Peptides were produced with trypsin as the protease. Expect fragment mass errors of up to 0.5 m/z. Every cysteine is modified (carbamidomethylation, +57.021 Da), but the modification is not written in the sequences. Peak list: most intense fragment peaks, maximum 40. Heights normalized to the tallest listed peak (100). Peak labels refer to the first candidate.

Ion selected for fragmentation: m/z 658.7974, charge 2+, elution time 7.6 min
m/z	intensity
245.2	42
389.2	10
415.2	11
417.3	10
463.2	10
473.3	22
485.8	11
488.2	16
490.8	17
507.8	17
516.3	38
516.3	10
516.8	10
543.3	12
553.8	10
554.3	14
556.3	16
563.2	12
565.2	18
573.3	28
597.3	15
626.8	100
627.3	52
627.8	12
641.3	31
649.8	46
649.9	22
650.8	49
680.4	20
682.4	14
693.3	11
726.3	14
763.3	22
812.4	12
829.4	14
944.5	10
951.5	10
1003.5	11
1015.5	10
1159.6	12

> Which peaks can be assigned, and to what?
417.3 [y3], 554.3 [y4], 682.4 [y5], 829.4 [y6], 415.2 [y6^2], 944.5 [y7], 516.3 [y8^2], 488.2 [b5], 763.3 [b7], 812.4 [y6-NH3], 649.8 [p-H2O^2]

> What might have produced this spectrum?
GDISDM(+15.99)QHIER [secure]

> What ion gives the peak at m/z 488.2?
The ion observed at m/z 488.2 is b5. It represents the first 5 residues (GDISD), charge 1+.

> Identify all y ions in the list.
y3, y4, y5, y6, y7 and y8.

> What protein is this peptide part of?
Proteasome subunit beta type-7 (PRE4, P30657), residues 88 to 98.